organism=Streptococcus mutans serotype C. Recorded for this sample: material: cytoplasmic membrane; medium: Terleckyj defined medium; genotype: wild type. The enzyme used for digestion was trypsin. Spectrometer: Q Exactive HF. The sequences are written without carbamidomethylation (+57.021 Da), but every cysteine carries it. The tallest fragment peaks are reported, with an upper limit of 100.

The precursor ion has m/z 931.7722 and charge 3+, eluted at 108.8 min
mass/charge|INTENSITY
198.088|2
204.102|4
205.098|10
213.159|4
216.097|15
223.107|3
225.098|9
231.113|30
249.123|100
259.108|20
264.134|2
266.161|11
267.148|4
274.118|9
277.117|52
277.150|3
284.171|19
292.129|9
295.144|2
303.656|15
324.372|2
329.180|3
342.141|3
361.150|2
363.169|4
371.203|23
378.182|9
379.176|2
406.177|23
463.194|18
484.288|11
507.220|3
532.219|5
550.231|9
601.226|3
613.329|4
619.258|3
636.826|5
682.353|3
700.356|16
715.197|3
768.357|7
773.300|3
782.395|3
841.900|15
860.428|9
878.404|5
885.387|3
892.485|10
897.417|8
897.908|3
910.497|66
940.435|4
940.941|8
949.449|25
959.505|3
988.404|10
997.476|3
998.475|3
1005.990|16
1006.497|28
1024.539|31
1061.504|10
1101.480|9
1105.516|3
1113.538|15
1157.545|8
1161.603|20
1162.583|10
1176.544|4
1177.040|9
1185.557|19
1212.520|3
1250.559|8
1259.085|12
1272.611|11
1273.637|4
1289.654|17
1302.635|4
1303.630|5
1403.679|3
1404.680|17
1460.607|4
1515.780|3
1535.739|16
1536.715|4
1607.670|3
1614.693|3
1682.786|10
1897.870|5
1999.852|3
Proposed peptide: EFFGSSQLSQFMDQHNPLSELSHK (confidence 99%)
Modified residues: none
Chemical formula: C123H181N33O40S
Mass error: +3.0 ppm
Matched intensity: 79%
Bond coverage: 17 of 23
Taxon: Streptococcus mutans
Order taken from the database: E1-F2, G4-S5, S6-Q7, S9-Q10, P17-L18, H23-K24
Fragment matches: 284.171: y2; 371.203: y3; 484.288: y4; 613.329: y5; 700.356: y6; 910.497: y8; 1024.539: y9; 1161.603: y10; 1289.654: y11; 1404.680: y12; 1535.739: y13; 768.357: y13++; 1682.786: y14; 841.900: y14++; 1897.870: y16; 949.449: y16++; 1005.990: y17++; 1113.538: y19++; 1185.557: y21++; 1259.085: y22++; 277.117: b2; 885.387: b15++; 266.161: y2-H2O; 267.148: y2-NH3; 682.353: y6-H2O; 892.485: y8-H2O; 1272.611: y11-NH3; 636.826: y11-NH3++; 897.417: y15-NH3++; 940.435: y16-H2O++; 940.941: y16-NH3++; 997.476: y17-NH3++; 1061.504: y18-NH3++; 1176.544: y21-H2O++; 1177.040: y21-NH3++; 1250.559: y22-NH3++; 259.108: b2-H2O; 406.177: b3-H2O; 463.194: b4-H2O; 550.231: b5-H2O; 878.404: b8-H2O; 1614.693: b14-H2O; 249.123: a2; 198.088: internal-SQ-H2O; 205.098: internal-FG; 216.097: internal-SQ; 225.098: internal-SH; 274.118: internal-FGS-H2O; 292.129: internal-FGS; 295.144: internal-FF; 329.180: internal-SQL; 1006.497: y17++ iso1